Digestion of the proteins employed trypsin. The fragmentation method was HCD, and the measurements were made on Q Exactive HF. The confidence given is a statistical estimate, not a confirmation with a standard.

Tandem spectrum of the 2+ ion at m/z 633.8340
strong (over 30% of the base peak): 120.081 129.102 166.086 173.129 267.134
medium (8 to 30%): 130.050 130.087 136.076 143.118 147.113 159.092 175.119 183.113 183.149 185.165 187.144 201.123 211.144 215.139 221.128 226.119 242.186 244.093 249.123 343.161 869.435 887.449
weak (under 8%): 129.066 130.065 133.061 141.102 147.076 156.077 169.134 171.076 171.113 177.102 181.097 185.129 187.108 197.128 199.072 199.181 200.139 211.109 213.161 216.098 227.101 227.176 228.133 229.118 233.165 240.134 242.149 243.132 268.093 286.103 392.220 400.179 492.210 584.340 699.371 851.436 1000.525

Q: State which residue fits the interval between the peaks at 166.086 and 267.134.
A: The gap comes to 101.048. The residue that fits is threonine (T), residue mass 101.048.

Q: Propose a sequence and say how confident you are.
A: IKNEVDSTLTF
Confidence in the match: high, 99%

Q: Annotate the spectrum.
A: 120.08 imm(F) | 166.09 y1 | 242.19 b2 | 249.12 y2-H2O | 267.13 y2 | 343.16 internal NEV | 584.34 b5 | 699.37 b6 | 869.44 b8-H2O | 887.45 b8 | 1000.53 b9

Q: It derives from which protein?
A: Succinate dehydrogenase [ubiquinone] iron-sulfur subunit, mitochondrial (Sdhb, Q9CQA3), residues 81 to 91.

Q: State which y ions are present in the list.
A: y1 and y2.